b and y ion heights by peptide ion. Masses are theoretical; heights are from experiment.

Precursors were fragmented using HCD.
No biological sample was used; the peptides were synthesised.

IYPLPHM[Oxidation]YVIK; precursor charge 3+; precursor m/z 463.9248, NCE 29
mz=147.113 int=14 <y1>
mz=260.197 int=6 <y2>
mz=277.155 int=13 <b2>
mz=403.715 int=15 <y6 2+>
mz=452.241 int=100 <y7 2+>
mz=508.784 int=10 <y8 2+>
mz=522.329 int=1 <y4>
mz=557.310 int=36 <y9 2+>
mz=638.842 int=8 <y10 2+>
mz=669.364 int=6 <y5>
mz=806.423 int=7 <y6>
mz=903.476 int=50 <y7>
mz=1016.560 int=2 <y8>

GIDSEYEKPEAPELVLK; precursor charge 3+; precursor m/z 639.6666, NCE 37
mz=147.113 int=44 <y1>
mz=171.113 int=63 <b2>
mz=260.197 int=52 <y2>
mz=286.140 int=19 <b3>
mz=349.726 int=5 <y6 2+>
mz=359.265 int=18 <y3>
mz=472.349 int=13 <y4>
mz=498.292 int=13 <y9 2+>
mz=562.340 int=12 <y10 2+>
mz=601.392 int=6 <y5>
mz=698.445 int=47 <y6>
mz=708.393 int=13 <y12 2+>
mz=769.482 int=21 <y7>
mz=772.914 int=3 <y13 2+>
mz=816.430 int=7 <y14 2+>
mz=873.943 int=11 <y15 2+>
mz=898.524 int=9 <y8>
mz=995.577 int=100 <y9>
mz=1123.672 int=12 <y10>
mz=1252.715 int=7 <y11>

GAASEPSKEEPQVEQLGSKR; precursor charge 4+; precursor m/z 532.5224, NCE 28
mz=129.066 int=12 <b2>
mz=175.119 int=5 <y1>
mz=200.103 int=5 <b3>
mz=224.137 int=2 <y4 2+>
mz=280.679 int=3 <y5 2+>
mz=287.135 int=9 <b4>
mz=344.709 int=3 <y6 2+>
mz=381.216 int=15 <y10 3+>
mz=409.230 int=6 <y7 2+>
mz=416.178 int=8 <b5>
mz=447.267 int=16 <y4>
mz=458.764 int=5 <y8 2+>
mz=493.725 int=3 <b10 2+>
mz=522.793 int=3 <y9 2+>
mz=538.953 int=3 <y14 3+>
mz=560.352 int=9 <y5>
mz=571.304 int=100 <y15 3+>
mz=606.281 int=6 <b12 2+>
mz=614.318 int=32 <y16 3+>
mz=635.841 int=3 <y11 2+>
mz=643.329 int=13 <y17 3+>
mz=667.008 int=23 <y18 3+>
mz=688.410 int=6 <y6>
mz=700.362 int=7 <y12 2+>
mz=764.410 int=3 <y13 2+>
mz=817.453 int=9 <y7>
mz=856.452 int=11 <y15 2+>
mz=916.521 int=4 <y8>
mz=986.443 int=3 <b10>

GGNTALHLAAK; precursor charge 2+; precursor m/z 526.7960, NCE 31
mz=115.050 int=13 <b2>
mz=147.113 int=35 <y1>
mz=218.150 int=32 <y2>
mz=229.093 int=24 <b3>
mz=270.169 int=1 <y5 2+>
mz=289.187 int=36 <y3>
mz=326.711 int=4 <y6 2+>
mz=330.141 int=24 <b4>
mz=362.229 int=5 <y7 2+>
mz=401.178 int=12 <b5>
mz=402.271 int=34 <y4>
mz=412.753 int=24 <y8 2+>
mz=469.775 int=23 <y9 2+>
mz=498.285 int=17 <y10 2+>
mz=514.262 int=4 <b6>
mz=539.330 int=67 <y5>
mz=651.321 int=16 <b7>
mz=652.414 int=93 <y6>
mz=723.451 int=100 <y7>
mz=764.405 int=19 <b8>
mz=824.499 int=44 <y8>
mz=835.442 int=26 <b9>
mz=906.479 int=23 <b10>
mz=938.542 int=5 <y9>

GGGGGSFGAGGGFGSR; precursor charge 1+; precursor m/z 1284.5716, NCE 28
mz=175.119 int=100 <y1>
mz=262.151 int=9 <y2>
mz=319.172 int=19 <y3>
mz=466.241 int=18 <y4>
mz=523.262 int=19 <y5>
mz=577.237 int=12 <b8>
mz=580.284 int=25 <y6>
mz=637.305 int=38 <y7>
mz=648.274 int=21 <b9>
mz=705.295 int=14 <b10>
mz=708.342 int=14 <y8>
mz=762.317 int=8 <b11>
mz=765.364 int=34 <y9>
mz=819.338 int=17 <b12>
mz=912.432 int=34 <y10>
mz=966.406 int=27 <b13>
mz=999.464 int=9 <y11>
mz=1023.428 int=12 <b14>
mz=1056.486 int=13 <y12>
mz=1113.507 int=13 <y13>
mz=1170.529 int=44 <y14>
mz=1227.550 int=11 <y15>

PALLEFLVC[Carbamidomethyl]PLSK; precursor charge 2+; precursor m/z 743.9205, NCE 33
mz=147.113 int=8 <y1>
mz=169.097 int=98 <b2>
mz=234.145 int=18 <y2>
mz=282.181 int=100 <b3>
mz=395.265 int=21 <b4>
mz=444.282 int=50 <y4>
mz=524.308 int=18 <b5>
mz=604.312 int=20 <y5>
mz=671.376 int=9 <b6>
mz=703.381 int=14 <y6>
mz=784.460 int=6 <b7>
mz=816.465 int=12 <y7>
mz=963.533 int=12 <y8>
mz=1092.576 int=5 <y9>
mz=1205.660 int=5 <y10>

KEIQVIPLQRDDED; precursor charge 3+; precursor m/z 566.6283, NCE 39
mz=134.045 int=11 <y1>
mz=250.147 int=6 <b4 2+>
mz=258.145 int=7 <b2>
mz=356.224 int=1 <b6 2+>
mz=371.229 int=12 <b3>
mz=494.223 int=8 <y8 2+>
mz=499.287 int=26 <b4>
mz=598.356 int=59 <b5>
mz=649.242 int=6 <y5>
mz=711.440 int=9 <b6>
mz=777.301 int=19 <y6>
mz=890.385 int=19 <y7>
mz=987.438 int=100 <y8>
mz=1100.522 int=1 <y9>

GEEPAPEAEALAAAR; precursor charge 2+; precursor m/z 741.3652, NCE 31
mz=175.119 int=8 <y1>
mz=187.071 int=27 <b2>
mz=246.156 int=3 <y2>
mz=316.114 int=10 <b3>
mz=317.193 int=5 <y3>
mz=388.230 int=5 <y4>
mz=413.167 int=5 <b4>
mz=484.204 int=7 <b5>
mz=499.767 int=100 <y10 2+>
mz=501.314 int=7 <y5>
mz=535.285 int=12 <y11 2+>
mz=572.352 int=9 <y6>
mz=583.812 int=33 <y12 2+>
mz=701.394 int=11 <y7>
mz=772.431 int=18 <y8>
mz=901.474 int=8 <y9>
mz=998.527 int=82 <y10>
mz=1069.564 int=9 <y11>
mz=1166.616 int=28 <y12>

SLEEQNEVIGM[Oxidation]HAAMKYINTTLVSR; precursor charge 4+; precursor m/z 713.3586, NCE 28
mz=175.119 int=32 <y1>
mz=201.123 int=100 <b2>
mz=330.166 int=16 <b3>
mz=474.303 int=16 <y4>
mz=575.351 int=19 <y5>
mz=603.643 int=34 <y16 3+>
mz=641.338 int=28 <y17 3+>
mz=717.375 int=19 <y19 3+>
mz=734.403 int=27 <y13 2+>
mz=755.389 int=35 <y20 3+>
mz=790.442 int=37 <y7>
mz=798.075 int=15 <y21 3+>
mz=841.089 int=18 <y22 3+>
mz=884.104 int=37 <y23 3+>
mz=903.526 int=17 <y8>
mz=904.961 int=60 <y16 2+>
mz=961.503 int=55 <y17 2+>
mz=1011.037 int=23 <y18 2+>
mz=1066.589 int=23 <y9>
mz=1075.558 int=18 <y19 2+>
mz=1132.580 int=23 <y20 2+>

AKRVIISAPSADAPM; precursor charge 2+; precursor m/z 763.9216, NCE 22
mz=200.139 int=1 <b2>
mz=247.111 int=100 <y2>
mz=318.148 int=15 <y3>
mz=356.240 int=1 <b3>
mz=433.175 int=2 <y4>
mz=504.212 int=1 <y5>
mz=547.838 int=3 <b11 2+>
mz=568.393 int=3 <b5>
mz=605.351 int=22 <b12 2+>
mz=640.870 int=63 <b13 2+>
mz=681.477 int=8 <b6>
mz=688.297 int=18 <y7>
mz=689.396 int=11 <b14 2+>
mz=759.334 int=2 <y8>
mz=768.509 int=3 <b7>
mz=839.546 int=17 <b8>
mz=846.366 int=4 <y9>
mz=959.450 int=2 <y10>
mz=1023.631 int=2 <b10>
mz=1094.668 int=4 <b11>
mz=1209.695 int=12 <b12>
mz=1280.732 int=64 <b13>

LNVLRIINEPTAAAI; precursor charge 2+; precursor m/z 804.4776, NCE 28
mz=132.102 int=12 <y1>
mz=203.139 int=29 <y2>
mz=228.134 int=26 <b2>
mz=274.176 int=9 <y3>
mz=327.203 int=16 <b3>
mz=345.213 int=6 <y4>
mz=440.287 int=3 <b4>
mz=468.803 int=4 <b8 2+>
mz=533.324 int=23 <b9 2+>
mz=543.314 int=44 <y6>
mz=581.851 int=17 <b10 2+>
mz=596.388 int=16 <b5>
mz=632.375 int=50 <b11 2+>
mz=667.893 int=65 <b12 2+>
mz=672.356 int=6 <y7>
mz=703.412 int=65 <b13 2+>
mz=709.472 int=17 <b6>
mz=738.930 int=20 <b14 2+>
mz=786.399 int=3 <y8>
mz=822.556 int=46 <b7>
mz=899.483 int=1 <y9>
mz=936.599 int=31 <b8>
mz=1065.641 int=100 <b9>
mz=1162.694 int=2 <b10>
mz=1168.668 int=3 <y11>
mz=1263.742 int=12 <b11>
mz=1281.753 int=4 <y12>
mz=1334.779 int=19 <b12>
mz=1380.821 int=2 <y13>
mz=1405.816 int=14 <b13>
mz=1476.853 int=5 <b14>

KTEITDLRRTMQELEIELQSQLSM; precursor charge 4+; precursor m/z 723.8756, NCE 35
mz=150.058 int=52 <y1>
mz=230.150 int=2 <b2>
mz=237.090 int=87 <y2>
mz=350.174 int=10 <y3>
mz=565.265 int=2 <y5>
mz=573.324 int=2 <b5>
mz=615.656 int=21 <b15 3+>
mz=653.351 int=18 <b16 3+>
mz=673.366 int=2 <b11 2+>
mz=688.351 int=19 <b6>
mz=696.365 int=100 <b17 3+>
mz=734.060 int=24 <b18 3+>
mz=776.746 int=15 <b19 3+>
mz=801.917 int=3 <b13 2+>
mz=805.756 int=10 <b20 3+>
mz=848.443 int=3 <b21 3+>
mz=858.459 int=2 <b14 2+>
mz=922.980 int=23 <b15 2+>
mz=979.522 int=16 <b16 2+>
mz=1044.044 int=71 <b17 2+>
mz=1100.586 int=30 <b18 2+>
mz=1164.615 int=9 <b19 2+>
mz=1208.131 int=7 <b20 2+>
mz=1272.160 int=3 <b21 2+>

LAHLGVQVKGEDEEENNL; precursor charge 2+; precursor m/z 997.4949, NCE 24
mz=246.145 int=8 <y2>
mz=322.187 int=68 <b3>
mz=360.188 int=15 <y3>
mz=435.271 int=46 <b4>
mz=489.230 int=8 <y4>
mz=492.293 int=17 <b5>
mz=591.361 int=34 <b6>
mz=719.420 int=21 <b7>
mz=747.316 int=8 <y6>
mz=753.383 int=9 <b14 2+>
mz=817.905 int=27 <b15 2+>
mz=818.488 int=27 <b8>
mz=874.926 int=68 <b16 2+>
mz=905.434 int=75 <y16 2+>
mz=931.948 int=100 <b17 2+>
mz=940.953 int=34 <y17 2+>
mz=946.583 int=25 <b9>
mz=1048.406 int=16 <y9>
mz=1132.647 int=14 <b11>
mz=1176.501 int=21 <y10>
mz=1247.674 int=19 <b12>
mz=1275.570 int=12 <y11>
mz=1376.717 int=11 <b13>
mz=1403.629 int=14 <y12>
mz=1502.697 int=8 <y13>
mz=1505.759 int=12 <b14>
mz=1559.718 int=32 <y14>
mz=1634.802 int=20 <b15>
mz=1672.802 int=10 <y15>

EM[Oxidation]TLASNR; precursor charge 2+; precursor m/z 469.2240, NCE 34
mz=175.119 int=35 <y1>
mz=277.085 int=7 <b2>
mz=376.194 int=38 <y3>
mz=447.231 int=100 <y4>
mz=560.315 int=35 <y5>
mz=661.363 int=59 <y6>